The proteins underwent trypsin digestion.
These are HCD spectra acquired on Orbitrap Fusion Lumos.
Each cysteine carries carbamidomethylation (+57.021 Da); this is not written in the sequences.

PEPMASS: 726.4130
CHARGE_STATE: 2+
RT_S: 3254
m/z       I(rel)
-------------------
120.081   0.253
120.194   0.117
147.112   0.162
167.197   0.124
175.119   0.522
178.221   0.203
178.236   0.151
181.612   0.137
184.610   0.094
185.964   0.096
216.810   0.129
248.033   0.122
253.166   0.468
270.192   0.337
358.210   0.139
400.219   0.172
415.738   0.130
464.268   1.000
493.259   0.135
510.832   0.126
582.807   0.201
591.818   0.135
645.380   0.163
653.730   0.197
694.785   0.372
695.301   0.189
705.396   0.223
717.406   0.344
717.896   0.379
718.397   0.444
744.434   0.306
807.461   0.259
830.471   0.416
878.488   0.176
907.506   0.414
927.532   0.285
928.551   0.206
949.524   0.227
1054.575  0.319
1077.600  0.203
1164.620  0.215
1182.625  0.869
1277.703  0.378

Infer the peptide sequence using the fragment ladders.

Precursor m/z = 726.4130, charge = 2+, neutral mass = 1450.811 Da.

Reading the y ions from the C-terminus, with water plus a proton (19.018) as the start:
y1 175.119: +156.101 = R
y? 645.380: +470.261 = an unread stretch
y? 744.434: +99.054 = V
y? 907.506: +163.072 = Y
y? 1054.575: +147.069 = F
y? 1182.625: +128.050 = Q
From: last y ion; to: whole peptide (MH+); difference: 269.19 = a gap (could be L/I + R, in either order)

Take a proton (1.007) as the start and read the b series from the N-terminus:
b2 270.192: +269.185 = a gap (could be L/I + R, in either order)
b? 807.461: +537.269 = an unread stretch
b? 878.488: +71.027 = A
b? 949.524: +71.036 = A
b? 1077.600: +128.076 = Q
b? 1164.620: +87.020 = S
b? 1277.703: +113.083 = L/I
Step from the final b ion to the whole peptide (MH+ - H2O): 156.11 = R

Result: {269.185}QFYVAAQSLR, incomplete where a mass is shown. Any L could be I.

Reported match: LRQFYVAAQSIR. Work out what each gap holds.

269.185: LR, 269.185 by calculation
Its calculated mass is 1450.804 Da, and the precursor gives 1450.811.

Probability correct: 99%
Assignments: 175.119 y1; 645.380 y6; 744.434 y7; 907.506 y8; 1054.575 y9; 1182.625 y10; 591.818 y10^2; 270.192 b2; 807.461 b6; 878.488 b7; 949.524 b8; 1077.600 b9; 1164.620 b10; 582.807 b10^2; 1277.703 b11; 358.210 y3-NH3; 253.166 b2-NH3; 717.406 p-H2O^2; 717.896 p-NH3^2; 400.219 internal-AQSI; 120.081 imm(F); 718.397 p-NH3^2+i